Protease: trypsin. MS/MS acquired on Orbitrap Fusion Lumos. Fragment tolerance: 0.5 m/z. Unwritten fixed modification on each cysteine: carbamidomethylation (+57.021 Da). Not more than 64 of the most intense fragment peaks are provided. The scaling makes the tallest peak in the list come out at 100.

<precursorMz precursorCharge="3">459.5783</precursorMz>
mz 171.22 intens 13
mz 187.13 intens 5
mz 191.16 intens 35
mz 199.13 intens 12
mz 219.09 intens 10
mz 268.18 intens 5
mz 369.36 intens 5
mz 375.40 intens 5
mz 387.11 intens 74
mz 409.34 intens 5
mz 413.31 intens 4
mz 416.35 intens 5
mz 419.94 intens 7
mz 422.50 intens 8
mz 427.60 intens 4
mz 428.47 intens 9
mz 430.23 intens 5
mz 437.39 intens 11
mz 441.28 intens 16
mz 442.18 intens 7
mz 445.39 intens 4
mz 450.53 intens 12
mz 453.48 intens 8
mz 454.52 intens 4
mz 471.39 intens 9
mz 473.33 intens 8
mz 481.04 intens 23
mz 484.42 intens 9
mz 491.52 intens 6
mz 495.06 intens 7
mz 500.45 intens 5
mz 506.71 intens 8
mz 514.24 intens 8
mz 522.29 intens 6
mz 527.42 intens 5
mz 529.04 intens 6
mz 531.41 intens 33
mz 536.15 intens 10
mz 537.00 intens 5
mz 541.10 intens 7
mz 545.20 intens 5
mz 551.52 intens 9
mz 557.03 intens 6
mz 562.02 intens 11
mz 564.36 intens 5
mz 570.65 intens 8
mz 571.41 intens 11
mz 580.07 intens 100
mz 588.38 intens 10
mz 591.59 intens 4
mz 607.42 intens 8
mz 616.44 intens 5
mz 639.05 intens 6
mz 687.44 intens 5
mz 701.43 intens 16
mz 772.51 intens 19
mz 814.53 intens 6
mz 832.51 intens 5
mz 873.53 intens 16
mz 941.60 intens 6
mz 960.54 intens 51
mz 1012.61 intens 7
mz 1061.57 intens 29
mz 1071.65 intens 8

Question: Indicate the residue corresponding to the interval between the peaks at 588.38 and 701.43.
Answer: Gap: 113.05 | Match: leucine or isoleucine (L/I) | Residue mass: 113.08

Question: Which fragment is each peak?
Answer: 473.33 -> y4; 588.38 -> y5 +D; 701.43 -> y6 +L; 772.51 -> y7 +A; 873.53 -> y8 +T; 437.39 -> y8^2+; 960.54 -> y9 +S; 481.04 -> y9^2+; 1061.57 -> y10 +T; 531.41 -> y10^2+; 580.07 -> y11^2+ +P; 219.09 -> b2 +SM; 428.47 -> y8-H2O^2+; 191.16 -> a2; 387.11 -> y7^2+ or y11^3+

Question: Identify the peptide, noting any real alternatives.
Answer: SMPTSTALDRVAK [99%]